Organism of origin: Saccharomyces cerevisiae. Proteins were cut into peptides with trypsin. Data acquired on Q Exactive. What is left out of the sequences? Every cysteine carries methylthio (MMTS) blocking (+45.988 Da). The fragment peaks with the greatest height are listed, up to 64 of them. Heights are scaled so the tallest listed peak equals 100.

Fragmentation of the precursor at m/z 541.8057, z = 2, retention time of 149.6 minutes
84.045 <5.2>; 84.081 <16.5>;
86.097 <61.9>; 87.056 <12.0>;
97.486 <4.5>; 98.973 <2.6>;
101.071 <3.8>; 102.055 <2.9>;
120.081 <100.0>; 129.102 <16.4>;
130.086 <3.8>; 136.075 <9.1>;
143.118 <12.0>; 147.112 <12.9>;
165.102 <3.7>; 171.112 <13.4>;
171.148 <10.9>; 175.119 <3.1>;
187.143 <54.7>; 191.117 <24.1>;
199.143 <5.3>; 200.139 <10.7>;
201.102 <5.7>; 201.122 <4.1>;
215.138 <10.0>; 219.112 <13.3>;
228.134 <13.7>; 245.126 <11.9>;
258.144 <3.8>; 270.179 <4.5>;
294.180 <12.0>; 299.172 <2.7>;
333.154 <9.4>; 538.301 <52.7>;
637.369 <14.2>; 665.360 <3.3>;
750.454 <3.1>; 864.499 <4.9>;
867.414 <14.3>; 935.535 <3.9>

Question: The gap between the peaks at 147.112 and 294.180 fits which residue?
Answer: The distance between the peaks is 147.068, which fits the residue mass of phenylalanine (F), 147.068.

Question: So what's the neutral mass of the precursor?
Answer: 1081.597 Da; that is (m/z − 1.00728) times 2.

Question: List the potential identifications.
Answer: FANLVPFFK - 0.99

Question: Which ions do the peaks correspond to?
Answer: 147.112 [y1]; 294.180 [y2]; 538.301 [y4]; 637.369 [y5]; 750.454 [y6]; 864.499 [y7]; 935.535 [y8]; 219.112 [b2]; 333.154 [b3]; 129.102 [y1-18]; 130.086 [y1-17]; 201.102 [b2-18]; 191.117 [a2]; 200.139 [internal NL-28]; 228.134 [internal NL]; 245.126 [internal PF]; 299.172 [internal ANL]; 84.081 [K-17 immonium]; 86.097 [L/I immonium]; 87.056 [N immonium]; 120.081 [F immonium]